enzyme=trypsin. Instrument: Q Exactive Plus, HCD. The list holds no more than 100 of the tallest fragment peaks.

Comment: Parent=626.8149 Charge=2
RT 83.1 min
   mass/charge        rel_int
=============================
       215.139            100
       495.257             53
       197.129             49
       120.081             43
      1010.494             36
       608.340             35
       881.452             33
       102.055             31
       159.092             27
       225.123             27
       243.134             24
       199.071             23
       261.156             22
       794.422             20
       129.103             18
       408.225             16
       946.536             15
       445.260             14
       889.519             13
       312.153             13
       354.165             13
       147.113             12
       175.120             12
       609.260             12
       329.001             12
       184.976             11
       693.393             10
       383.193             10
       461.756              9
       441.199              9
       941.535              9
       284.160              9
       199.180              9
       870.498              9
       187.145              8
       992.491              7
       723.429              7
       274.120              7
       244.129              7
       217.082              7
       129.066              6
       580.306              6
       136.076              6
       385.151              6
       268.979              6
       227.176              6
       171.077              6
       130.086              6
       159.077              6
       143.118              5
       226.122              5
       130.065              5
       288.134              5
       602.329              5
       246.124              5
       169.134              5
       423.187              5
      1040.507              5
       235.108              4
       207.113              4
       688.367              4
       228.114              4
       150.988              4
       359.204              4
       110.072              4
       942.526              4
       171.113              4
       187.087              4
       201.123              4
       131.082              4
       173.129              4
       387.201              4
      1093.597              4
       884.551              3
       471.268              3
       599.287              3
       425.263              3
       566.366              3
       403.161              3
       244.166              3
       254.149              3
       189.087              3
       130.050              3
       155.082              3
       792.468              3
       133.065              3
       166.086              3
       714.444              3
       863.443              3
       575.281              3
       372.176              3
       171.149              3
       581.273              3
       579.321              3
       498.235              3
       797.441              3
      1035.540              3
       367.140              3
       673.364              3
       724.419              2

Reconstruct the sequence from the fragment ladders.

The 2+ precursor ion, m/z 626.8149, has neutral mass 1251.615 Da.

Series: y; read from: C-terminus; start: water plus a proton (19.018):
y1 147.113: +128.095 = K
y2 261.156: +114.043 = N
y3 408.225: +147.069 = F
y4 495.257: +87.032 = S
y5 608.340: +113.083 = L/I
y6 794.422: +186.082 = W
y7 881.452: +87.030 = S
y8 1010.494: +129.042 = E
Between the last y ion and the whole peptide (MH+): 242.13 = a gap that fits E + L/I, or K + N (order open)

b series | from N-terminus | start H+ (1.007):
b2 243.134: +242.127 = a gap that fits E + L/I, or K + N (order open)
b3 372.176: +129.042 = E

That gives <gap 242.127>ESWLSFNK; these steps do not settle the rest. L = Leu or Ile.

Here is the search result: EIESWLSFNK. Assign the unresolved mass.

EI weighs 242.127, for the gap of 242.127.
Total: 1251.614 Da calculated, 1251.615 Da from the precursor.

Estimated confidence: high, 99%
Identified fragments: 147.113 -> y1; 261.156 -> y2; 408.225 -> y3; 495.257 -> y4; 608.340 -> y5; 794.422 -> y6; 881.452 -> y7; 1010.494 -> y8; 243.134 -> b2; 372.176 -> b3; 129.103 -> y1-H2O; 130.086 -> y1-NH3; 244.129 -> y2-NH3; 863.443 -> y7-H2O; 225.123 -> b2-H2O; 354.165 -> b3-H2O; 441.199 -> b4-H2O; 102.055 -> a1; 215.139 -> a2; 173.129 -> LS-CO internal; 189.087 -> ES-CO internal; 199.071 -> ES-H2O internal; 201.123 -> LS internal; 207.113 -> SF-CO internal; 217.082 -> ES internal; 235.108 -> SF internal; 246.124 -> SW-CO internal; 274.120 -> SW internal; 385.151 -> ESW-H2O internal; 387.201 -> SWL internal; 403.161 -> ESW internal; 120.081 -> imm(F); 159.092 -> imm(W)